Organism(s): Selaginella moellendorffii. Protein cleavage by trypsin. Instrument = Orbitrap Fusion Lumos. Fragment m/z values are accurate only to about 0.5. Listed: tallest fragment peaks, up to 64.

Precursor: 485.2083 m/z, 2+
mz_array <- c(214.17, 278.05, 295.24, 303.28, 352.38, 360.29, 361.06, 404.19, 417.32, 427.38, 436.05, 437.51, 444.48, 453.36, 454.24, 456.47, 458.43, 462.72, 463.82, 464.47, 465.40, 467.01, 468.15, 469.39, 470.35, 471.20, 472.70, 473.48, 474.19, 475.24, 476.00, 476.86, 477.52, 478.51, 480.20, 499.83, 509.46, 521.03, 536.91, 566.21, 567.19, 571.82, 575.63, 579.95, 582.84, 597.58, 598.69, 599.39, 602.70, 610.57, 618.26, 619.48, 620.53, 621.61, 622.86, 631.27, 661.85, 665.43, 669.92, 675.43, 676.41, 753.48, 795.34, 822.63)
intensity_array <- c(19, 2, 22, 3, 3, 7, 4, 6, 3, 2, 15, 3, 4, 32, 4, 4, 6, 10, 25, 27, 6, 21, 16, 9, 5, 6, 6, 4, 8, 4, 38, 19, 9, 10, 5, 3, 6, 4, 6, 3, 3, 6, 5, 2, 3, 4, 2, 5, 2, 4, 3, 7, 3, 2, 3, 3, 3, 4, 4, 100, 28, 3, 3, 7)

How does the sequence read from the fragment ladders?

With a charge of 2+, the precursor at m/z 485.2083 amounts to 968.402 Da as a neutral molecule.

Starting from water plus a proton (19.018), the y series reads from the C-terminus:
y2 303.28: +284.26 = a gap, perhaps F + H, or H + M(+15.99), or K/Q + R
y3 360.29: +57.01 = G
y 675.43: +315.14 = a gap, perhaps E + W
What is left from the last y ion to MH+: 293.98 = a gap, perhaps F + F, or F + M(+15.99), or M + Y, or M(+15.99) + M(+15.99)

Stepping through the b ions from the N-terminus, beginning from a proton (1.007):
b2 295.24: +294.23 = a gap, perhaps F + F, or F + M(+15.99), or M + Y, or M(+15.99) + M(+15.99)
b3 352.38: +57.14 = G
b 795.34: +442.96 = an unread stretch
From: last b ion; to: whole peptide (MH+ - H2O); difference: 156.06 = R

The complement of y 360.29 lies 257.75 from b 352.38: a gap consistent with E + E
The complement of y 303.28 lies 128.20 from b 795.34: K/Q

These steps get as far as (294.23 Da)G(257.75 Da)G(K/Q)R, leaving the gaps open.

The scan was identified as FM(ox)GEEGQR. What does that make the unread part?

FM(ox) accounts for the 294.23 gap (calc. 294.104).
EE accounts for the 257.75 gap (calc. 258.085).
Total: 968.402 Da calculated, 968.402 Da from the precursor.

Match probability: 99%
Fragment matches:
ion	m/z
y2	303.28
y3	360.29
y6	675.43
b2	295.24
b3	352.38
b7	795.34
prec-H2O++	476.00
y6 iso1	676.41